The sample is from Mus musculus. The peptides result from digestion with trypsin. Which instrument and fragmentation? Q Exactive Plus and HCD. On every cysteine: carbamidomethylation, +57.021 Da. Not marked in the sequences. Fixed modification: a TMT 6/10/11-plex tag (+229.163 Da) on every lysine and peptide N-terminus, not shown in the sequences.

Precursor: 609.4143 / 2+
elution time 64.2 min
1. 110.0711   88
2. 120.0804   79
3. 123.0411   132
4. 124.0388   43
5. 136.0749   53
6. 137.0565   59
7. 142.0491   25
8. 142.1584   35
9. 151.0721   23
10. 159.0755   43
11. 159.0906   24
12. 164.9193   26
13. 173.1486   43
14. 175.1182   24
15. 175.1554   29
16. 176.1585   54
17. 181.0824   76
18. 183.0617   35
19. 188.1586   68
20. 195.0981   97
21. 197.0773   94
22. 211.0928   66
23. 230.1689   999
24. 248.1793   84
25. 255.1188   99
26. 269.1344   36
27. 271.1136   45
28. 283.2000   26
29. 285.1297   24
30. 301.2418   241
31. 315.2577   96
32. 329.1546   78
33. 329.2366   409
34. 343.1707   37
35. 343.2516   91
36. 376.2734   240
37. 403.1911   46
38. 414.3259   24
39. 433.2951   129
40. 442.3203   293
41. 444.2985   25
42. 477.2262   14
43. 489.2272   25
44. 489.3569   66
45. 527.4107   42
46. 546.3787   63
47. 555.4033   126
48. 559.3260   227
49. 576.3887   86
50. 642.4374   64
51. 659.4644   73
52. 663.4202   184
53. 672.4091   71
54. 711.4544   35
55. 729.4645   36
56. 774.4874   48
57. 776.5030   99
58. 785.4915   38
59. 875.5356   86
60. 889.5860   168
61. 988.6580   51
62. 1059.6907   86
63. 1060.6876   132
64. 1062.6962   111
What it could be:
1) VLISSLK - very strong
Modified residues: only the fixed ones; Theoretical neutral mass: 1216.8161 Da; Backbone bonds with an ion: 6 of 6; Measured neutral mass: 1216.814 Da
Assignments:
tag ion 230.1689
a1 301.2418
b1 329.2366
y1 376.2734
a2 414.3259
b2 442.3203
y2 489.3569
a3 527.4107
b3 555.4033
y3 576.3887
b4 642.4374
y4 663.4202
b5-H2O 711.4544
b5 729.4645
y5 776.5030
y6 889.5860